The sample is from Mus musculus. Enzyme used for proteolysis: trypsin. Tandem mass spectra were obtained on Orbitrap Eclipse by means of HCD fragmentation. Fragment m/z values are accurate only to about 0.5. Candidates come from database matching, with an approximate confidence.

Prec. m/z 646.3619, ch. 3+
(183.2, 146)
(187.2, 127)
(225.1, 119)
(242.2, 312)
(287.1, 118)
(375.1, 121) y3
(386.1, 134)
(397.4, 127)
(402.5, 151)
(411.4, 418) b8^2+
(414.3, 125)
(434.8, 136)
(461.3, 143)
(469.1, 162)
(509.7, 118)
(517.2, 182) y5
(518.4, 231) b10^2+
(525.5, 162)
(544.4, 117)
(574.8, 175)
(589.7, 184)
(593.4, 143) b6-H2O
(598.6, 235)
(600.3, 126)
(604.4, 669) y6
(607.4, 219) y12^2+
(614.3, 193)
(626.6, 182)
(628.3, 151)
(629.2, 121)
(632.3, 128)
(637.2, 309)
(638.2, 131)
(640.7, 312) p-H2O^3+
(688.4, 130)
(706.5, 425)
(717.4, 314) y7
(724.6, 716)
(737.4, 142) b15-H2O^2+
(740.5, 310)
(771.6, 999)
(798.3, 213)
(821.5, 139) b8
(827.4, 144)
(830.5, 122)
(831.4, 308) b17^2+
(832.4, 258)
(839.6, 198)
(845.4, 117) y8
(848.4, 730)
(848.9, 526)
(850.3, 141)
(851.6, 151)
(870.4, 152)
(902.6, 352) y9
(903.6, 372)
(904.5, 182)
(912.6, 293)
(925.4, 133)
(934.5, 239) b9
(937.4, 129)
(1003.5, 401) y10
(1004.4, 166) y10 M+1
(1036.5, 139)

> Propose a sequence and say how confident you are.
{"ALHTSTLPITGQLSAAVEK": "confident, 99%"}

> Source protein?
Methyl-CpG-binding domain protein 3 (Mbd3, Q9Z2D8), residues 184 to 202.

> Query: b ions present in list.
b8, b9, b10 and b17.

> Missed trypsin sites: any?
None were missed.

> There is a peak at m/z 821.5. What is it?
The ion observed at m/z 821.5 is b8. It represents the first 8 residues (ALHTSTLP), charge 1+.